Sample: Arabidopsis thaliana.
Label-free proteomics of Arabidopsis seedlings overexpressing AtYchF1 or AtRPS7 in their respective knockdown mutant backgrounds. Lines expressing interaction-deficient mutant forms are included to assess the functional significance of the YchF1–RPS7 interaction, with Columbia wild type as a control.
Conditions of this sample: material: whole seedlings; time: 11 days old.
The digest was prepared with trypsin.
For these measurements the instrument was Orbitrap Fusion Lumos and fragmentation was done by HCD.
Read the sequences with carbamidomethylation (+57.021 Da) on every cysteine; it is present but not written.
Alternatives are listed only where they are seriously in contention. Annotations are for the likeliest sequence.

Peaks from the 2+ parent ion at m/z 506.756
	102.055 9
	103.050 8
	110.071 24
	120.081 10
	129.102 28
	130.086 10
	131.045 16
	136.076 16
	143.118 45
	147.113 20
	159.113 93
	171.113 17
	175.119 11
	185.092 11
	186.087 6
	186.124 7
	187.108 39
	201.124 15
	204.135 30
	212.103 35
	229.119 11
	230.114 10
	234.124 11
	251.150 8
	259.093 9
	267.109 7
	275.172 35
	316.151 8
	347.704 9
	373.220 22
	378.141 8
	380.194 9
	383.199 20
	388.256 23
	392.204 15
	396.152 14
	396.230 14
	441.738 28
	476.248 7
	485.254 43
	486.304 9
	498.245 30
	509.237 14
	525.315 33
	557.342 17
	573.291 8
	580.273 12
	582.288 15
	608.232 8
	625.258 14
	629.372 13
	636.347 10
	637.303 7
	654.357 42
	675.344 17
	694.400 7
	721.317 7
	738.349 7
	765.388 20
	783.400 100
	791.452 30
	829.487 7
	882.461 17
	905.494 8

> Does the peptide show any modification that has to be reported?
Yes. To be listed: carbamylation on the N-terminus.

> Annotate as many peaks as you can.
  147.113 y1 +K
  204.135 y2 +G
  275.172 y3 +A
  388.256 y4 +L
  525.315 y5 +H
  654.357 y6 +E
  783.400 y7 +E
  392.204 y7 2+
  882.461 y8 +V
  441.738 y8 2+
  131.045 b1 +(+43.01)-S
  230.114 b2 +V
  625.258 b5 +EEH
  738.349 b6 +L
  129.102 y1-H2O
  130.086 y1-NH3
  186.124 y2-H2O
  187.108 y2-NH3
  636.347 y6-H2O
  765.388 y7-H2O
  383.199 y7-H2O 2+
  212.103 b2-H2O
  103.050 a1
  498.245 parent-NH3 2+
  201.124 internal-VE-CO
  229.119 internal-VE
  251.150 internal-HL
  259.093 internal-EE
  267.109 internal-EH
  378.141 internal-EEH-H2O
  380.194 internal-EHL
  396.152 internal-EEH
  509.237 internal-EEHL
  102.055 Imm-E
  110.071 Imm-H

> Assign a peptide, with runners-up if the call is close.
1. (+43.01)-SVEEHLAGK, probability 0.90

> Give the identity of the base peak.
mz=783.400; ion=y7; description=the last 7 residues (EEHLAGK), charge 1+